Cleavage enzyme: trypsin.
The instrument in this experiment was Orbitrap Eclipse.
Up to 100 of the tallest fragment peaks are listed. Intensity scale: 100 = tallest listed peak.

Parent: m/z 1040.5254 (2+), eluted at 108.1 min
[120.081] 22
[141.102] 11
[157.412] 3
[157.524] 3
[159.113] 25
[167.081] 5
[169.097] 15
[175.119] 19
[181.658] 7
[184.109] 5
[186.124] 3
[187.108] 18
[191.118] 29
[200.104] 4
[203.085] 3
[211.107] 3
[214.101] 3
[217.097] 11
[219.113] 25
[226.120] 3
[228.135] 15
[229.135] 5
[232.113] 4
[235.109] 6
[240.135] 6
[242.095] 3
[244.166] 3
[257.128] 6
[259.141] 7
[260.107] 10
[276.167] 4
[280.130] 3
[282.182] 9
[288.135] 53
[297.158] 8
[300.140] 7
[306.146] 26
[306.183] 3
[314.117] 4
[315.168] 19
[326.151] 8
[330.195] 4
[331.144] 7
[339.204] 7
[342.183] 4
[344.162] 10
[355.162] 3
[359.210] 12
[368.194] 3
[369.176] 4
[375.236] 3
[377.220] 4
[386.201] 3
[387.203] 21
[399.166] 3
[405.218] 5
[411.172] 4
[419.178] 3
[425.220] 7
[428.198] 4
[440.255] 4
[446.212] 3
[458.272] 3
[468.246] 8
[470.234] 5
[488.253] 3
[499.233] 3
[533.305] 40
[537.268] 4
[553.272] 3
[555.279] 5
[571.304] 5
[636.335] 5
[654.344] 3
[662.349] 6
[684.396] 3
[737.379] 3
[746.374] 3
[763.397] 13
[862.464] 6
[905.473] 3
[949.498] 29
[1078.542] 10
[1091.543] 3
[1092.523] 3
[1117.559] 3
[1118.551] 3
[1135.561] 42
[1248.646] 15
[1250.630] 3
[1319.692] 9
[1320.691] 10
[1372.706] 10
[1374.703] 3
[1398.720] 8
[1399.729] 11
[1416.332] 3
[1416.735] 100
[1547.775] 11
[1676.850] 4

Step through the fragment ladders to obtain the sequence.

From precursor m/z 1040.5254 and charge 2+, the neutral mass comes to 2079.036 Da.

Reading from the C-terminal end, the y series starts at water plus a proton (19.018):
y1 175.119: +156.101 = R
y2 276.167: +101.048 = T
y3 375.236: +99.069 = V
y5 533.305: +158.069 = a gap that fits A + S, or G + T (order open)
y6 662.349: +129.044 = E
y7 763.397: +101.048 = T
y8 862.464: +99.067 = V
y9 949.498: +87.034 = S
y10 1078.542: +129.044 = E
y11 1135.561: +57.019 = G
y12 1248.646: +113.085 = L/I
y13 1319.692: +71.046 = A
y14 1416.735: +97.043 = P
y15 1547.775: +131.040 = M
Subtract the last y ion from the whole peptide (MH+): 532.27 = a gap, left open

b series, N-terminal residue first, counted from a proton (1.007):
b2 219.113: +218.106 = a gap that fits A + F (order open)
b3 306.146: +87.033 = S
b4 405.218: +99.072 = V

From b 405.218, y 1547.775 and the neutral mass: 128.06 = Q

What the steps support is [gap 218.106]SVQMPALGESVTE[gap 158.069]VTR; they leave the rest open. L stands for leucine or isoleucine, which have the same mass.

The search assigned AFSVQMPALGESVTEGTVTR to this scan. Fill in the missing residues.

The gap of 218.106 is AF, calculated 218.106.
The gap of 158.069 is GT, calculated 158.069.
The peptide's calculated mass is 2079.031 Da.

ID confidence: 99%
Identified fragments:
y14: 1416.735
b3-H2O: 288.135
y11: 1135.561
y5: 533.305
a2: 191.118
y9: 949.498
b3: 306.146
internal SV-CO: 159.113
b2: 219.113
imm F: 120.081
b4-H2O: 387.203
y1: 175.119
internal SVQ: 315.168
internal SV: 187.108
y12: 1248.646
internal PA: 169.097
internal VQ: 228.135
y7: 763.397
internal PA-CO: 141.102
y15: 1547.775
y14-H2O isotope: 1399.729
internal FS-H2O: 217.097
y13 isotope: 1320.691
internal QM: 260.107
y10: 1078.542
internal PAL: 282.182
y13: 1319.692
internal PALGE: 468.246
internal SVQ-H2O: 297.158
y14-H2O: 1398.720
internal PALG: 339.204
internal MPA: 300.140
y2-NH3: 259.141
internal FS: 235.109
y8: 862.464
y6: 662.349
b4: 405.218
internal PALGES: 555.279
y2: 276.167
internal QMPA: 428.198
a4: 377.220
internal QM-CO: 232.113
y11-H2O: 1117.559
y3: 375.236
y4-H2O: 458.272
y7-NH3: 746.374